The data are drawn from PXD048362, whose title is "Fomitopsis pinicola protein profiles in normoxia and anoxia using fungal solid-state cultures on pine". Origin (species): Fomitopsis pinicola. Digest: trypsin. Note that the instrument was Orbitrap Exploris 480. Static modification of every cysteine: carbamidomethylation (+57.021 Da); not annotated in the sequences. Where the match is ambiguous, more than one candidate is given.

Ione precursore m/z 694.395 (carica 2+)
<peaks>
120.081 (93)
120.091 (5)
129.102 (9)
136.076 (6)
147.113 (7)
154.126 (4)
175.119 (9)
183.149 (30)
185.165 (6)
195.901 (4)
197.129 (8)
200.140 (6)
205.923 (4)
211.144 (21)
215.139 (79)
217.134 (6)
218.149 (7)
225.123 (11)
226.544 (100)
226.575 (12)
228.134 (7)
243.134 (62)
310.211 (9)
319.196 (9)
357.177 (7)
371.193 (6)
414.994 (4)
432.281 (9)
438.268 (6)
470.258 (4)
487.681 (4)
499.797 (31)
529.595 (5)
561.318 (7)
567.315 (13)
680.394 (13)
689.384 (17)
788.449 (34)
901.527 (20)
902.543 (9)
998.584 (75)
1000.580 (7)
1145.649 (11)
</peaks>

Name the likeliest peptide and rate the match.
ELFPLVQEITAK (very high, 99%)

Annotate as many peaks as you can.
120.08 (Imm-F), 129.10 (y1-H2O+), 147.11 (y1+), 183.15 (int PL-CO), 200.14 (y2-H2O+), 211.14 (int PL), 215.14 (a2+), 218.15 (y2+), 225.12 (b2-H2O+), 228.13 (int VQ), 243.13 (b2+), 310.21 (int PLV), 319.20 (y3+), 357.18 (int VQE), 371.19 (int QEI), 432.28 (y4+), 438.27 (int PLVQ), 470.26 (int LVQE), 499.80 (y9++), 561.32 (y5+), 567.32 (int PLVQE), 680.39 (int PLVQEI), 689.38 (y6+), 788.45 (y7+), 901.53 (y8+), 998.58 (y9+), 1145.65 (y10+)

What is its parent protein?
glycine--tRNA ligase (FOMPIDRAFT_1112855, S8EPC4, Fomitopsis schrenkii), residues 552 to 563.